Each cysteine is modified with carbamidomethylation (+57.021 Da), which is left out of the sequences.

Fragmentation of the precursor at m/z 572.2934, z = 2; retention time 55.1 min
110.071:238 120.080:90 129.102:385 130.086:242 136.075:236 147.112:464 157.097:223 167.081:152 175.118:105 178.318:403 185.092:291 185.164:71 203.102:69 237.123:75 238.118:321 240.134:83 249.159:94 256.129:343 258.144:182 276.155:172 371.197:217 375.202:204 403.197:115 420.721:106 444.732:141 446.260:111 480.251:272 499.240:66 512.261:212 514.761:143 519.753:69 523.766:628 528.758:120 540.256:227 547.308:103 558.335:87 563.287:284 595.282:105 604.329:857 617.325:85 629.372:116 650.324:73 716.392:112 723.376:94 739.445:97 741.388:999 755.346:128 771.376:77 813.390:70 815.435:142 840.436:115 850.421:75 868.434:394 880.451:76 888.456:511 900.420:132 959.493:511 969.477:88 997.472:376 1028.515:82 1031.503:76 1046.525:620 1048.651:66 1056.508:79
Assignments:
Imm-H 110.07
Imm-F 120.08
y_1-H2O 129.10
y_1-NH3 130.09
y_1 147.11
a_2 157.10
b_2-H2O 167.08
b_2 185.09
b_3-H2O 238.12
b_3 256.13
y_2-H2O 258.14
y_2 276.16
y_7^2+ 371.20
a_4 375.20
b_4 403.20
y_8^2+ 444.73
y_4 446.26
y_9^2+ 480.25
b_10^2+ 499.24
a_5 512.26
y_10-H2O^2+ 514.76
y_10^2+ 523.77
b_5 540.26
y_5 547.31
precursor-H2O^2+ 563.29
y_6 604.33
y_7-H2O 723.38
y_7 741.39
b_8 755.35
a_9 840.44
b_9-H2O 850.42
b_9 868.43
y_8 888.46
y_9 959.49
a_10 969.48
b_10 997.47
y_10-H2O 1028.52
y_10 1046.53
Suggested sequence: PSAFHGTGLEK
Est. probability: 99%
Not ruled out: nothing close
Mods: none
Elemental formula: C51H78N14O16
Calculated monoisotopic mass: 1142.5720 Da
Cleavages seen: 10 of 10
Cleavage: one end was not made by the enzyme

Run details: Sample details: organism: Homo sapiens; method: Orbitrap Fusion Lumos, trypsin digest, EThcD. Enzyme used for proteolysis: trypsin. Fragmentation | HCD.